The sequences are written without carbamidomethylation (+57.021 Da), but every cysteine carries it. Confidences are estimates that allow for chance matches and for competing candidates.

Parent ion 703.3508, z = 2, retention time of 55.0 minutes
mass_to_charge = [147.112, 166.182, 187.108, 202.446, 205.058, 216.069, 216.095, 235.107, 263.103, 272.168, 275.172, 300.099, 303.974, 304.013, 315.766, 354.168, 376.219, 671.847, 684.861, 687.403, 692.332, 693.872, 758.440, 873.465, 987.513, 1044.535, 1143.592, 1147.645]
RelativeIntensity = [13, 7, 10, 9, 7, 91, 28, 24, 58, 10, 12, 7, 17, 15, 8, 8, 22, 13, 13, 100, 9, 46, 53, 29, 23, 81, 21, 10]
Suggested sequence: FDVGNDAPTLTGAK
Conf.: 99%
Also possible: none found
Formula: C61H96N16O22 | Theoretical neutral mass: 1404.6885 Da | Mass error: -1.0 ppm | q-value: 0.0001 | Species: Danio rerio | Measured neutral mass: 1404.687 Da
What each peak is: {"147.11": "y1", "275.17": "y3", "376.22": "y4", "687.40": "y7", "758.44": "y8", "873.47": "y9", "987.51": "y10", "1044.54": "y11", "1143.59": "y12", "263.10": "b2", "235.11": "a2"}

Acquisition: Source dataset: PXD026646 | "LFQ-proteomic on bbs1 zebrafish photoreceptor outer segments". Organism of origin: Danio rerio. Experimental condition: material: photoreceptor outer segments (retina); genotype: bbs1 knockout; time: adult, 5 months; extract: sucrose gradient enriched outer segments. Cleaved with trypsin. The mass spectrometer used was Q Exactive HF, with HCD as the fragmentation method.